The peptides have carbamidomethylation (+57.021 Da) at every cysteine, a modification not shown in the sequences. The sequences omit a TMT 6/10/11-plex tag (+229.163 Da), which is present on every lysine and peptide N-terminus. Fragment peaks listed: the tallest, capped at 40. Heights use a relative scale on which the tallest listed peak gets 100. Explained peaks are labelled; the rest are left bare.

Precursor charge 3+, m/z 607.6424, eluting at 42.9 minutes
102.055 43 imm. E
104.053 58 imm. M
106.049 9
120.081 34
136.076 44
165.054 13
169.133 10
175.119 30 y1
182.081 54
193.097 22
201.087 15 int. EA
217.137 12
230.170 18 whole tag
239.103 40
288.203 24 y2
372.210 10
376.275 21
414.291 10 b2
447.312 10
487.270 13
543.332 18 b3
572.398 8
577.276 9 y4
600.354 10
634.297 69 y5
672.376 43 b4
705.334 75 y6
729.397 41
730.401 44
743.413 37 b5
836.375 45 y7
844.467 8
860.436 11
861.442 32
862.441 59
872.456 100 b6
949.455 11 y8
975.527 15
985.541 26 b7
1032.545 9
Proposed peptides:
#1 ALEEAELMAGCEIR | almost certain, 99%
Formula: C73[13C]4H130N19[15N]O26S2 | Error: +2.3 ppm | Explained intensity: 54% | Bond coverage: 11 of 13 | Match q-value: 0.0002 | Neutral mass: 1819.905 Da | Order taken from the database: A1-L2, C11-E12

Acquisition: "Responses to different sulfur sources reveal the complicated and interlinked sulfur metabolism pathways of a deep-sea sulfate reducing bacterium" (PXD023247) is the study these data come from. Sampled organism(s): Oceanidesulfovibrio marinus. The sample: run type: fraction series; strain: CS1; material: cells. Enzyme used for proteolysis: trypsin. Spectra were recorded on Q Exactive Plus using HCD fragmentation.